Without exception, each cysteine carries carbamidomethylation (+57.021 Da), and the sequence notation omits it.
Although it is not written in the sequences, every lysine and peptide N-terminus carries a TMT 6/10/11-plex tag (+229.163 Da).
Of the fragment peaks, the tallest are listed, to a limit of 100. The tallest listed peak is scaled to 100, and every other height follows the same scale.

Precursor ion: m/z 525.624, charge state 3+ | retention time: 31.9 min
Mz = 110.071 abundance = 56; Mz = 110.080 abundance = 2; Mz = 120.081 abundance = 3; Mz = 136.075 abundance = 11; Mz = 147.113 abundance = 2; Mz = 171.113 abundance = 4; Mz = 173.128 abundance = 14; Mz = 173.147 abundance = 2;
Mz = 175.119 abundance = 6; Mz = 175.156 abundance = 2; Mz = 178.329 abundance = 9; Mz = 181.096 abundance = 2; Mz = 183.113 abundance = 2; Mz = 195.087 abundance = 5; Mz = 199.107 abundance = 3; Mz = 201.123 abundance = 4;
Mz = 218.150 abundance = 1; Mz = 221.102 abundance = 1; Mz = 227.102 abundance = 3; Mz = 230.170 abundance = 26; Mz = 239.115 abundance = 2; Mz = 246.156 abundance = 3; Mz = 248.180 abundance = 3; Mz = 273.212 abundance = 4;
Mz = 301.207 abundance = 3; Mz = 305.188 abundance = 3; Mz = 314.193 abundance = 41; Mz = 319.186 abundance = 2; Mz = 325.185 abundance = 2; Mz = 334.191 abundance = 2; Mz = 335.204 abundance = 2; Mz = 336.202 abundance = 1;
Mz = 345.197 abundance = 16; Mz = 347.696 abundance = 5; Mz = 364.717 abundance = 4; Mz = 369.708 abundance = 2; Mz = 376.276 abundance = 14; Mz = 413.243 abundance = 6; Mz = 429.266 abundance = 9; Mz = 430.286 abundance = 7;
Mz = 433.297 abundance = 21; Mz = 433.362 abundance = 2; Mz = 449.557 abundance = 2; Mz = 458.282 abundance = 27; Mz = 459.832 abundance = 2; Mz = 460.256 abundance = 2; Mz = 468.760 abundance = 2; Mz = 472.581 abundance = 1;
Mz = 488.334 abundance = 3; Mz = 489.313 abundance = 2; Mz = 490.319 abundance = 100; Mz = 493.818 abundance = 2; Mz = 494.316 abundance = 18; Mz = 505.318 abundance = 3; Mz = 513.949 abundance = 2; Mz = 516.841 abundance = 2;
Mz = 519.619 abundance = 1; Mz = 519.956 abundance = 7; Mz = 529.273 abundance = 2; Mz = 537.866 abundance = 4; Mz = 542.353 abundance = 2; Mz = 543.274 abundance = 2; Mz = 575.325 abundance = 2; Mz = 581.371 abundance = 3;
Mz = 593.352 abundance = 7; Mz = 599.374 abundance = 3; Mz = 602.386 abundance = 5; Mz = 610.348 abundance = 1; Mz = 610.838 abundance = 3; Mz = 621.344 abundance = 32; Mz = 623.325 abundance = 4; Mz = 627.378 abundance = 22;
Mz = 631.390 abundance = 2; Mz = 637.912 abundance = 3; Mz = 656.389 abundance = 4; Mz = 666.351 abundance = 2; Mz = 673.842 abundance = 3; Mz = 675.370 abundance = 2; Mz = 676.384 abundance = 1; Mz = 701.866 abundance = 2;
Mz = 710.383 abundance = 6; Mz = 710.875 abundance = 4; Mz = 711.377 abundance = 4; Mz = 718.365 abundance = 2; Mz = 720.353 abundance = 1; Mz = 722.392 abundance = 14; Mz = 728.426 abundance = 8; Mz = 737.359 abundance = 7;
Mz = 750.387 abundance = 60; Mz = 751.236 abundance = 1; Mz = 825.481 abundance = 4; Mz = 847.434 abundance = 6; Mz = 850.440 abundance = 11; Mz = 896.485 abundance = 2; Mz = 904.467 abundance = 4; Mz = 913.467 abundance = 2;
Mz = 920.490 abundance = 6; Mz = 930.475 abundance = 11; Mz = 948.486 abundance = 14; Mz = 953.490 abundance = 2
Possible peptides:
#1 DLYEPTHGGK | near certain
PTMs: only the fixed ones
Formula: C65[13C]8H113N15[15N]2O21
Protein's organism: Homo sapiens
Order not shown by the fragments: none
Annotated peaks: 376.28 is y1 +K; 433.30 is y2 +G; 490.32 is y3 +G; 627.38 is y4 +H; 314.19 is y4^2+; 728.43 is y5 +T; 364.72 is y5^2+; 825.48 is y6 +P; 413.24 is y6^2+; 345.20 is b1 +D; 458.28 is b2 +L; 621.34 is b3 +Y; 750.39 is b4 +E; 847.43 is b5 +P; 948.49 is b6 +T; 543.27 is b7^2+ +H; 610.35 is y4-17; 468.76 is y7-18^2+; 930.48 is b6-18; 430.29 is a2; 593.35 is a3; 722.39 is a4; 920.49 is a6; 519.62 is p-18^3+; 171.11 is PT-28 internal; 181.10 is PT-18 internal; 195.09 is HG internal; 199.11 is PT internal; 221.10 is TH-18 internal; 227.10 is EP internal; 239.12 is TH internal; 110.07 is Imm-H; 136.08 is Imm-Y; 230.17 is intact tag

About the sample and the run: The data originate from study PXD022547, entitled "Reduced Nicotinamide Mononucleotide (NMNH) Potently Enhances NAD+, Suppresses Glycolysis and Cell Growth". The sample originates from Homo sapiens. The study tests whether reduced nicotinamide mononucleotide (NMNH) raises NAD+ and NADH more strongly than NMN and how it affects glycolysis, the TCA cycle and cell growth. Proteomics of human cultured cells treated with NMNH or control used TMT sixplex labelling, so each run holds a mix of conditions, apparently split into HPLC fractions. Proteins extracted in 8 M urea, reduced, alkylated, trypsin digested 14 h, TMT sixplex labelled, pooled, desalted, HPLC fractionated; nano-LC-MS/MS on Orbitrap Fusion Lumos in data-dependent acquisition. Experimental condition: material: cultured cells. Proteins were proteolysed with trypsin. The measurements used Orbitrap Fusion Lumos as the mass spectrometer and HCD for fragmentation.